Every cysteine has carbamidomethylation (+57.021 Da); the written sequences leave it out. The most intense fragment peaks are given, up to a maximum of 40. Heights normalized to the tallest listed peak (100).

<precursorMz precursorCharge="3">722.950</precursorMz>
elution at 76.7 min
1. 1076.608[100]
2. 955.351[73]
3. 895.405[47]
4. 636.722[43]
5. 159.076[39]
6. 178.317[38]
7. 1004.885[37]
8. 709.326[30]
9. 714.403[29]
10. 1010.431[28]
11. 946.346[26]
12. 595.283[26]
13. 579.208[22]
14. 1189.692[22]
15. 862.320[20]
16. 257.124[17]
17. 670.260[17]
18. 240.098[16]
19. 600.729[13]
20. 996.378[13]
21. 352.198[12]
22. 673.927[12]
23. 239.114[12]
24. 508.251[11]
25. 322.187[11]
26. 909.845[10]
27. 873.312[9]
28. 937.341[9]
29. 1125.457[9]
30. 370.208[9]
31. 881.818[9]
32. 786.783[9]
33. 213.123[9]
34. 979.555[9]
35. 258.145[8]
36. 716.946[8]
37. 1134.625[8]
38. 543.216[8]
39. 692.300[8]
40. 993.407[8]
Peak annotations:
y2 322.187
y4 508.251
y5 595.283
y6 709.326
y7 895.405
y8 1010.431
y9 1125.457
y14^2+ 862.320
y16^2+ 955.351
y17^2+ 1004.885
y17^3+ 670.260
b2 159.076
b3 258.145
y6-NH3 692.300
y8-NH3 993.407
y16-H2O^2+ 946.346
y17-NH3^2+ 996.378
p-H2O^3+ 716.946
Leading candidate: SAVGEASICEDDWNSGERF + a calcium ion in place of two protons (+37.947 Da) (site open)
How sure: strong
Measured neutral mass: 2165.828 Da

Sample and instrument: Derived from Homo sapiens. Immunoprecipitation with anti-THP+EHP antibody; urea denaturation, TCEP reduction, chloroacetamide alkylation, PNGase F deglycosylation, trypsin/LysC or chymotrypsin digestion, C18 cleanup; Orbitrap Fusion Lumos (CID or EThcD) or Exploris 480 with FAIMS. Sample conditions: method: Orbitrap Fusion Lumos, chymotrypsin digest, EThcD. Proteins were proteolysed with chymotrypsin. Fragmentation | HCD.